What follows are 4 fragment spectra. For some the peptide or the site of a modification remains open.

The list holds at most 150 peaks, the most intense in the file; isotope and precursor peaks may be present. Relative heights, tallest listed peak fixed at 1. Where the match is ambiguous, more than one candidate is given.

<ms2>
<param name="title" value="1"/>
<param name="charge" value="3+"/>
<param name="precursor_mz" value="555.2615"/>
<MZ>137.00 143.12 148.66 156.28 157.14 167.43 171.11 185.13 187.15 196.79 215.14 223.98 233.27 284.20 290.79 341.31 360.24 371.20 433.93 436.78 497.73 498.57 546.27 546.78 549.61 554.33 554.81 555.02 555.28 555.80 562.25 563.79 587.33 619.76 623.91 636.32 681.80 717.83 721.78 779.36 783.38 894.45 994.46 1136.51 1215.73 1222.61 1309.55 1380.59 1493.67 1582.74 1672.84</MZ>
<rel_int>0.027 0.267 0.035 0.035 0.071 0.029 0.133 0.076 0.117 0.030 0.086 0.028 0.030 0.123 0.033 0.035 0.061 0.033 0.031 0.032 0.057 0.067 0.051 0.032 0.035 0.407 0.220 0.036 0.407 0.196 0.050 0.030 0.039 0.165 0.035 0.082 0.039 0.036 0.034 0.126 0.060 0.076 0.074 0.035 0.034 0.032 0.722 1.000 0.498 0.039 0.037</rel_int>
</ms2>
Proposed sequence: GLLAADESQGSC(+57.02)DK(+57.02)R (confidence 0.70)
Measured neutral mass: 1662.763 Da
Peak identities: a(2) (143.12); int(LA-CO) (157.14); b(2) (171.11); int(LA) (185.13); b(3) (284.20); y(2) (360.24); int(LAAD) (371.20); y(8)^2 (497.73); y(13)^3 (498.57); y(9)^2 (562.25); y(10)^2 (619.76); y(12)-H2O^2 (681.80); y(6) (779.36); y(8) (994.46); y(11) (1309.55); y(12) (1380.59); y(13) (1493.67)

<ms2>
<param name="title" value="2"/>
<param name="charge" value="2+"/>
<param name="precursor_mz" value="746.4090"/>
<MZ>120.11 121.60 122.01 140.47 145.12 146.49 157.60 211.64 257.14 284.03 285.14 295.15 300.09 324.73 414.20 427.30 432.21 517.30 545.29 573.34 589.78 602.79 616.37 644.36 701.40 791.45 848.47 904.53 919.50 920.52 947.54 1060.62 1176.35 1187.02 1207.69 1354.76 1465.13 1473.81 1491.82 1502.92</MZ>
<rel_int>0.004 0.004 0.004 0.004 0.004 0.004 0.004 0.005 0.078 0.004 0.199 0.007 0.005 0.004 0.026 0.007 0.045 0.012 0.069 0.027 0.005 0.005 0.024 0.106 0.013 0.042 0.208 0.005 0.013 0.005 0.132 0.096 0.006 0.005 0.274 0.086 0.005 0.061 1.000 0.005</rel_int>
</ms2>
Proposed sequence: HFFLVGFAPLTSR (confidence 0.99)
Cleavages seen: 7 of 12
Protein: Tubulin beta chain (Btub, D9YM19)
Measured neutral mass: 1490.803 Da
Residues whose order the peaks leave open: F7-A8, P9-R13
Peak identities: a(2) (257.14); b(2) (285.14); int(FF) (295.15); b(3)-H2O (414.20); b(3) (432.21); a(4) (517.30); b(4) (545.29); y(5) (573.34); a(5) (616.37); b(5) (644.36); y(7) (791.45); b(8) (919.50); b(8) M+1 (920.52); y(9) (947.54); y(10) (1060.62); y(11) (1207.69); y(12) (1354.76); precursor (1491.82)

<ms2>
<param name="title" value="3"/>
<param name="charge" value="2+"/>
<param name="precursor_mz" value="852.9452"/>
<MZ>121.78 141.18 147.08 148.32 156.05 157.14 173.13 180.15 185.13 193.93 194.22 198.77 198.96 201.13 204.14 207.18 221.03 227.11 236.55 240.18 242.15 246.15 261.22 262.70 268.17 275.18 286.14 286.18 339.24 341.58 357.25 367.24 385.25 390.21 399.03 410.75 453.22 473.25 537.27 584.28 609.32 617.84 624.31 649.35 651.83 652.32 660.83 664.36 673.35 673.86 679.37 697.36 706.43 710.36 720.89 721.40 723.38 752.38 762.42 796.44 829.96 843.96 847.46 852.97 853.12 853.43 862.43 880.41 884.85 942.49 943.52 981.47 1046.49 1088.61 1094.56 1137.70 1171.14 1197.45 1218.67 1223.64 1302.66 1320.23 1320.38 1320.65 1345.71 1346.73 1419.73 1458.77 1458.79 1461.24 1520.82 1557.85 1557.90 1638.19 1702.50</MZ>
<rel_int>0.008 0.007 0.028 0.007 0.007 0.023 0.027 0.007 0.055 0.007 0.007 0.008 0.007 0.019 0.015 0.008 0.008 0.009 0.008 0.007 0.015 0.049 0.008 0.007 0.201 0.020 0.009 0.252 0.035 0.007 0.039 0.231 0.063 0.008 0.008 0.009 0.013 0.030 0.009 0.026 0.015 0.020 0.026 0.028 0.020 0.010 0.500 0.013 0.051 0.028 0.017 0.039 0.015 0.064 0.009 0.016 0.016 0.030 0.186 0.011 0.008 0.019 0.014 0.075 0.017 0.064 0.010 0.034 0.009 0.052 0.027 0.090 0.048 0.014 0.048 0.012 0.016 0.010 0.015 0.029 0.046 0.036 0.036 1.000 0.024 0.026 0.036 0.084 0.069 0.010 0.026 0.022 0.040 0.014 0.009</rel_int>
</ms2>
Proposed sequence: unknown
Measured neutral mass: 1703.876 Da

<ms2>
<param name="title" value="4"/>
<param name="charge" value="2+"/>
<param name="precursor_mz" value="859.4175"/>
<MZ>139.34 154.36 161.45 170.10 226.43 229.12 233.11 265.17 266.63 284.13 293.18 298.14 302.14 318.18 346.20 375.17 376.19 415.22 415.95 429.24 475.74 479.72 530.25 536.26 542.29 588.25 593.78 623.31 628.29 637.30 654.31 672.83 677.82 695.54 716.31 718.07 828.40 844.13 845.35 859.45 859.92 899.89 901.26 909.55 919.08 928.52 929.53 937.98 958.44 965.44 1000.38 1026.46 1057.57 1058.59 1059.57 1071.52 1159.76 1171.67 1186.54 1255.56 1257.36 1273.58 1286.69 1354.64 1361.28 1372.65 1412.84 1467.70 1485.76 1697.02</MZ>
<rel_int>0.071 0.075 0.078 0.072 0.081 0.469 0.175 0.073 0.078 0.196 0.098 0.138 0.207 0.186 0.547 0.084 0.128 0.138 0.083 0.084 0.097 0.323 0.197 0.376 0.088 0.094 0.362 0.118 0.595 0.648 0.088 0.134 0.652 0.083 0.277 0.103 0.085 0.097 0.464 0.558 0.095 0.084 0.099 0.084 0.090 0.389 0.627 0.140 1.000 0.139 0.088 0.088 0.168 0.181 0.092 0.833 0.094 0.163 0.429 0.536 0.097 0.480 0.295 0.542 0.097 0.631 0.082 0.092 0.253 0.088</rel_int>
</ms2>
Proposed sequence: GHYTEGAELIDSVLDV (confidence 0.99)
Cleavages seen: 9 of 15
Protein: Tubulin beta chain (Btub, D9YM19)
Measured neutral mass: 1716.820 Da
Residues whose order the peaks leave open: G1-E5, G6-A7, D15-V16
Peak identities: int(ID) (229.12); y(2) (233.11); int(DSV-H2O) (284.13); int(DSV) (302.14); y(3) (346.20); int(IDSV) (415.22); int(LIDS) (429.24); b(9)^2 (479.72); b(10)^2 (536.26); b(5) (588.25); b(11)^2 (593.78); b(12)-H2O^2 (628.29); b(12)^2 (637.30); b(13)-H2O^2 (677.82); b(7) (716.31); b(8) (845.35); b(9) (958.44); b(10) (1071.52); b(11) (1186.54); b(12)-H2O (1255.56); b(12) (1273.58); b(13)-H2O (1354.64); b(13) (1372.65); b(14)-H2O (1467.70); b(14) (1485.76)

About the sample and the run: Sample organism: Diplonema papillatum. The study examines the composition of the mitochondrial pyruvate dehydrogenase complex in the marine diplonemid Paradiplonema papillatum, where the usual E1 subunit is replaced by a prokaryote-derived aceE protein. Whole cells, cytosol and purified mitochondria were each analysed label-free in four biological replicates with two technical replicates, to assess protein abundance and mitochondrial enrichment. Nitrogen cavitation lysis, sucrose gradient separation of cytosol and mitochondria; urea lysis, reduction, alkylation, trypsin digestion, C18 microtip cleanup; nanoLC C18 2 h gradient, Orbitrap Elite DDA Top15 HCD, label-free. Enzymatic digestion was performed using trypsin. Instrument used: LTQ Orbitrap Elite. Where isotope peaks gave a fragment's charge, it was converted to its singly charged m/z.